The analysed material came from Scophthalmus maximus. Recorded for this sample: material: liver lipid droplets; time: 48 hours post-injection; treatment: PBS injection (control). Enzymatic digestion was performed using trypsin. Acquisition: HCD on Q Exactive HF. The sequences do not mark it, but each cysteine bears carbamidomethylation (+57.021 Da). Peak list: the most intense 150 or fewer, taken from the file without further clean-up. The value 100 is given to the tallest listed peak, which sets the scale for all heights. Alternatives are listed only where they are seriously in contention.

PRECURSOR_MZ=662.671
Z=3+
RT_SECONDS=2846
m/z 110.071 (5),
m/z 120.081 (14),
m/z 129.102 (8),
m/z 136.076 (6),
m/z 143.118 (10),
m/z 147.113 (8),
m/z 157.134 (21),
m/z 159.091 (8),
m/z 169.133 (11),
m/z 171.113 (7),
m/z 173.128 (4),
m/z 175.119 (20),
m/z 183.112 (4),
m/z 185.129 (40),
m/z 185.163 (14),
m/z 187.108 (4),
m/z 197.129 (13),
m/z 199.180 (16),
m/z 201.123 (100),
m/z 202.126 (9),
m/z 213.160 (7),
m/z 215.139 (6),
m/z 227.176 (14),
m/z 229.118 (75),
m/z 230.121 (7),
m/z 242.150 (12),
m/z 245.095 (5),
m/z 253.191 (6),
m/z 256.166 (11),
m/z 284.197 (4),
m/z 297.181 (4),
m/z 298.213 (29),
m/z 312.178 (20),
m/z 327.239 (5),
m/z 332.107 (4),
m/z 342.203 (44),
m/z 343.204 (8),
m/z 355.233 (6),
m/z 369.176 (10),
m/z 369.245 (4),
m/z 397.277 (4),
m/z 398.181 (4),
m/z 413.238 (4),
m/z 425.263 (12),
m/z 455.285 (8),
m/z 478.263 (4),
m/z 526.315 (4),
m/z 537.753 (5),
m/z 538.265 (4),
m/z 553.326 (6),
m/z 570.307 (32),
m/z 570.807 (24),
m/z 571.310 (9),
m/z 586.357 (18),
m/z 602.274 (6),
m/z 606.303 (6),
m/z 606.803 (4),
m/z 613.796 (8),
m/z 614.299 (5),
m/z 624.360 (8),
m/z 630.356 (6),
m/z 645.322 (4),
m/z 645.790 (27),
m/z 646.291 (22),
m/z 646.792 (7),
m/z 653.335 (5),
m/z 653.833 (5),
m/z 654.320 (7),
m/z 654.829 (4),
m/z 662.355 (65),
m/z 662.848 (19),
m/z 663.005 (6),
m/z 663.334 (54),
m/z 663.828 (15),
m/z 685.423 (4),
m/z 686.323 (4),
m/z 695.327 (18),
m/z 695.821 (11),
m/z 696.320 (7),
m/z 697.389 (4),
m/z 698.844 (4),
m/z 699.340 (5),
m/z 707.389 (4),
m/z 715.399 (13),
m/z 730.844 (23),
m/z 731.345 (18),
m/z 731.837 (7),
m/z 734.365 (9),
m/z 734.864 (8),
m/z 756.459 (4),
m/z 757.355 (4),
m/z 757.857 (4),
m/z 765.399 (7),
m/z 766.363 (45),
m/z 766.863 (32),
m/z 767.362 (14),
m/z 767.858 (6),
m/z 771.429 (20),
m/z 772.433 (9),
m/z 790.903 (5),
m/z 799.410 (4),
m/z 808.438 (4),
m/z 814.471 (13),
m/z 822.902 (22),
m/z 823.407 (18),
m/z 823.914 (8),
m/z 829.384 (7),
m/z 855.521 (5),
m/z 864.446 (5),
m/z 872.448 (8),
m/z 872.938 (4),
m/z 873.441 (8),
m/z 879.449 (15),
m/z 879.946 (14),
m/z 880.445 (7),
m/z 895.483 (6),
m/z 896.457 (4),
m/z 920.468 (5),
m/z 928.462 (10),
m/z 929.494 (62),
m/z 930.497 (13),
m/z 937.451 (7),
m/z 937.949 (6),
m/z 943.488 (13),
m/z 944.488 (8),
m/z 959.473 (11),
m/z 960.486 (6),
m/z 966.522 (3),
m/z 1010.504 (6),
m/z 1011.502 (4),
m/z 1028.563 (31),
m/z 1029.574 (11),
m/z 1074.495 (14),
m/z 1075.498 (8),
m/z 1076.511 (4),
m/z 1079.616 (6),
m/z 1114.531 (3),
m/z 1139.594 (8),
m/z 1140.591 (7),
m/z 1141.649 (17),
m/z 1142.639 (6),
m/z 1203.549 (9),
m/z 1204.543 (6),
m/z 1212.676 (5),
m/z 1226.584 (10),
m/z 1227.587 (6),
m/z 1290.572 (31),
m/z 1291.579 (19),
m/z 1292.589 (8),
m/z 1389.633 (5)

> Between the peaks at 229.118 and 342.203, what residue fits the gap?
That is a gap of 113.085, so it matches leucine or isoleucine (L/I) (residue mass 113.084).

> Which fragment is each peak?
110.071 = Imm-H, 143.118 = internal-AV-CO, 157.134 = internal-LA-CO, 171.113 = internal-AV, 175.119 = y1, 185.129 = internal-LA, 187.108 = internal-VS, 199.180 = internal-IL-CO, 201.123 = a2, 202.126 = a2 13C, 227.176 = internal-IL, 229.118 = b2, 230.121 = b2 13C, 242.150 = internal-QI, 256.166 = internal-LAA, 298.213 = internal-LLA, 312.178 = y2, 332.107 = internal-SED, 342.203 = b3, 343.204 = b3 13C, 355.233 = internal-LAAV, 425.263 = y3, 455.285 = b4, 537.753 = y9(2+), 553.326 = y4, 602.274 = y10(2+), 613.796 = y11-CH4SO(2+), 614.299 = y11-CH4SO(2+) 13C, 624.360 = y5, 645.790 = y11(2+), 646.291 = y11(2+) 13C, 646.792 = y11(2+) 13C2, 686.323 = y12-H2O(2+), 695.327 = y12(2+), 698.844 = y13-CH4SO(2+), 699.340 = y13-CH4SO(2+) 13C, 730.844 = y13(2+), 731.345 = y13(2+) 13C, 734.365 = y14-CH4SO(2+), 734.864 = y14-CH4SO(2+) 13C, 757.355 = y14-H2O(2+), 757.857 = y14-H2O(2+) 13C, 766.363 = y14(2+), 766.863 = y14(2+) 13C, 767.362 = y14(2+) 13C2, 767.858 = y14(2+) 13C3, 790.903 = y15-CH4SO(2+), 808.438 = y7-CH4SO, 822.902 = y15(2+), 823.407 = y15(2+) 13C, 823.914 = y15(2+) 13C2, 872.448 = y7, 879.449 = y16(2+), 879.946 = y16(2+) 13C, 880.445 = y16(2+) 13C2, 959.473 = y8, 1010.504 = y9-CH4SO, 1011.502 = y9-CH4SO 13C, 1074.495 = y9, 1075.498 = y9 13C, 1203.549 = y10, 1204.543 = y10 13C, 1226.584 = y11-CH4SO, 1227.587 = y11-CH4SO 13C, 1290.572 = y11, 1291.579 = y11 13C, 1292.589 = y11 13C2, 1389.633 = y12

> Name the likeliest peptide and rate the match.
DILLAAVSEDSTM[+15.9949]AQIHR
Match confidence: firm

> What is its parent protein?
Dolichyl-diphosphooligosaccharide--protein glycosyltransferase subunit 2 (F2P81_013115, A0A6A4SPZ3), residues 1281 to 1298; it is shared, with other genes numbering 2.

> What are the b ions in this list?
b2, b3 and b4.